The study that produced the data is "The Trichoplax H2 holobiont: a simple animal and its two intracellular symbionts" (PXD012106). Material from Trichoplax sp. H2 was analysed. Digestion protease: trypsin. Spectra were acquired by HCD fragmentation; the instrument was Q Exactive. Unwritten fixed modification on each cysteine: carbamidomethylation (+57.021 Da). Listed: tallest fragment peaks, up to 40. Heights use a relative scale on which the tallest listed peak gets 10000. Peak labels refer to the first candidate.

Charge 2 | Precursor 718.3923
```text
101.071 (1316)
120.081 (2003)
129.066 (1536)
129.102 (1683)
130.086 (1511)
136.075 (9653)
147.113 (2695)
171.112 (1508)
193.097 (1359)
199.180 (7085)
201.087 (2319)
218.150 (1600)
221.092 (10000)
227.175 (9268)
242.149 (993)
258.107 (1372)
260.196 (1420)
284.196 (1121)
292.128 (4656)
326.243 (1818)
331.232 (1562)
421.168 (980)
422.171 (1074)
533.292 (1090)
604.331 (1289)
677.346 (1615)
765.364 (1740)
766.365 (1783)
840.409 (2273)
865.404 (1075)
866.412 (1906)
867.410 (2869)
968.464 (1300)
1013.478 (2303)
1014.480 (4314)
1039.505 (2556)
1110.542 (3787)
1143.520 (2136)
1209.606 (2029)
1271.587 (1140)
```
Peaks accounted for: 136.075 (Y immonium), 227.175 (b2), 199.180 (a2), 1110.542 (y10), 147.113 (y1), 1039.505 (y9), 840.409 (y7), 1209.606 (y11), 326.243 (b3), 129.102 (y1-H2O), 677.346 (y6), 130.086 (y1-NH3), 171.112 (int(VA)), 260.196 (y2), 101.071 (Q immonium), 968.464 (y8), 284.196 (int(LVA)), 242.149 (int(VAA))
Leading candidate: ILVAAQYSNTDIK
Match confidence: secure
Calculated mass: 1434.7718 Da | Explained intensity: 52% | Backbone bonds with an ion: 8 of 12 | Source protein: Elongation factor 1-gamma (TRIADDRAFT_63207, B3RJK0) | Location: 18-30 | Neutral mass: 1434.770 Da | Residues the ladder does not order: S8-D11
Probable co-eluting peptide: YGAEFTCASDLAK [z=2] - 218.150 (y2), 221.092 (b2), 292.128 (b3), 331.232 (y3), 533.292 (y5), 604.331 (y6), 865.404 (y8)